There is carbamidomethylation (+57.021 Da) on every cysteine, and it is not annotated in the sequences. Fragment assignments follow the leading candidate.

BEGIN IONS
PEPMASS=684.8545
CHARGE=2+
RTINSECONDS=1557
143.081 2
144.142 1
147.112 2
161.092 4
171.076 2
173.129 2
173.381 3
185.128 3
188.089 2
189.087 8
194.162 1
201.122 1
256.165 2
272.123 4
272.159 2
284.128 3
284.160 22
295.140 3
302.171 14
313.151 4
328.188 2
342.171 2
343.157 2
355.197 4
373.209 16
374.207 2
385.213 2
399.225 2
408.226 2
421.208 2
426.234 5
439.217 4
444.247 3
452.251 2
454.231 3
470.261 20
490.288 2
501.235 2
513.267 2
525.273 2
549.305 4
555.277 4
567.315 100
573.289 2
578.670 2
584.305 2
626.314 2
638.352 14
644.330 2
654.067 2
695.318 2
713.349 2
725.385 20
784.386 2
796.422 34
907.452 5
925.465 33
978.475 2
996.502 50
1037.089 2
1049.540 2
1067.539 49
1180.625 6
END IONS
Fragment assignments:
| m/z | ion |
|---|---|
| 147.112 | y1 |
| 470.261 | y4 |
| 567.315 | y5 |
| 638.352 | y6 |
| 725.385 | y7 |
| 796.422 | y8 |
| 925.465 | y9 |
| 1067.539 | y11 |
| 1180.625 | y12 |
| 189.087 | b2 |
| 302.171 | b3 |
| 373.209 | b4 |
| 444.247 | b5 |
| 573.289 | b6 |
| 644.330 | b7 |
| 996.502 | b11 |
| 452.251 | y4-H2O |
| 549.305 | y5-H2O |
| 907.452 | y9-H2O |
| 454.231 | y9-H2O(2+) |
| 525.273 | y11-H2O(2+) |
| 171.076 | b2-H2O |
| 284.160 | b3-H2O |
| 355.197 | b4-H2O |
| 426.234 | b5-H2O |
| 555.277 | b6-H2O |
| 626.314 | b7-H2O |
| 713.349 | b8-H2O |
| 784.386 | b9-H2O |
| 161.092 | a2 |
| 143.081 | internal AA |
| 173.129 | internal SI-CO |
| 185.128 | internal IA |
| 201.122 | internal SI |
| 256.165 | internal IAA |
| 272.123 | internal AAE |
| 272.159 | internal SIA |
| 421.208 | internal PPPE |
Top candidate: TSIAAEASAPPPEK
Confidence in the match: very high, 99%
Close rivals: none in contention
Modifications: none
Formula: C59H97N15O22
Mass error: +0.9 ppm
Bond coverage: 11 of 13
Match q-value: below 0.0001
Observed mass: 1367.694 Da

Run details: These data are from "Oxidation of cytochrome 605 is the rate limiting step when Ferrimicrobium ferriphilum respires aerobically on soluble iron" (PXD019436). Taxon: Ferrimicrobium acidiphilum DSM 19497. Experimental condition: strain: DSM 19497; material: cells. Proteins were digested with trypsin. Spectra were acquired by HCD fragmentation; the instrument was Orbitrap Fusion.